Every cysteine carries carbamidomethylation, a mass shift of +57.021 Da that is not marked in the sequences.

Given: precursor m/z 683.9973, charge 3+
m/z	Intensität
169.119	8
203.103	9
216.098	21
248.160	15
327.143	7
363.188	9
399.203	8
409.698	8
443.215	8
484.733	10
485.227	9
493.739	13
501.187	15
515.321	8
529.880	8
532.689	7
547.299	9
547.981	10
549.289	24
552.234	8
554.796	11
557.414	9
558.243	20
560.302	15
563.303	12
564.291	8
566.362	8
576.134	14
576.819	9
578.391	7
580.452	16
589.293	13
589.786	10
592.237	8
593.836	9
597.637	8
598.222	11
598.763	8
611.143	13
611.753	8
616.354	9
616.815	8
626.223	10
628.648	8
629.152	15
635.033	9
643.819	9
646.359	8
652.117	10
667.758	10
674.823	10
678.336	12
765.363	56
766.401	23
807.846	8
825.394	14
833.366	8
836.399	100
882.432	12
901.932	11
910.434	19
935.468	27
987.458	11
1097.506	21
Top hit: ETCQKPVGSQVASDSLDTK - 99%
Chemical formula: C83H140N24O34S; Precursor mass error: +0.8 ppm; Intensity explained: 41%; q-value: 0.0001; Species: Toxoplasma gondii; Measured neutral mass: 2048.970 Da
What each peak is: 248.160 [y2], 363.188 [y3], 563.303 [y5], 678.336 [y6], 765.363 [y7], 836.399 [y8], 935.468 [y9], 766.401 [y15^2], 987.458 [b9], 409.698 [y8-H2O^2], 825.394 [b7-H2O], 485.227 [b9-H2O^2], 1097.506 [b10-H2O], 203.103 [a2], 216.098 [SQ internal]

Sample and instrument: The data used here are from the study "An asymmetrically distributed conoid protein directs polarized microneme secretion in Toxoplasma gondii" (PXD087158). Taxon: Toxoplasma gondii ME49. Sample details: extract: streptavidin enrichment of biotinylated proteins, in-gel tryptic digest. Proteolysis was carried out with trypsin.